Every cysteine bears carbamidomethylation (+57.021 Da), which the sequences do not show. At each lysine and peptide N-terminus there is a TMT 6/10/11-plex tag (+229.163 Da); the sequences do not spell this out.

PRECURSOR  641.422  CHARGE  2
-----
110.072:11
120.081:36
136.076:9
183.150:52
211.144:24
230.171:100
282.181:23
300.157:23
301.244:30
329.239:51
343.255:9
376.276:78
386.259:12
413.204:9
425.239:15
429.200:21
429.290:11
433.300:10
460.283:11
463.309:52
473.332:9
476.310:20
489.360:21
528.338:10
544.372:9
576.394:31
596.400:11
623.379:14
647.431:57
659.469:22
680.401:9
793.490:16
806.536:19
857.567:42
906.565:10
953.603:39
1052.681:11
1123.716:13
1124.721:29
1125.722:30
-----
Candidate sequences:
1. VFFGLLK | 99%
Mods: only the fixed ones; Molecular formula: C59[13C]8H106N10[15N]2O12; Calculated mass: 1280.8262 Da; Backbone bonds with an ion: 6 of 6; Source protein: Transcription initiation factor TFIID subunit 5 (Taf5, A6JHP4); Position in protein: 370-376; Measured neutral mass: 1280.829 Da
Peak labels:
* 120.08 = imm. F
* 230.17 = cleaved tag
* 301.24 = a1
* 329.24 = b1
* 376.28 = y1
* 476.31 = b2
* 489.36 = y2
* 623.38 = b3
* 659.47 = y4
* 680.40 = b4
* 793.49 = b5
* 806.54 = y5
* 906.57 = b6
* 953.60 = y6

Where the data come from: Material from Rattus norvegicus was analysed. The sample: material: adenohypophysis; multiplexed conditions: negative control and GnRH (gonadorelin) treated. The sample was digested using trypsin. MS instrument: Q Exactive HF | fragmentation: HCD.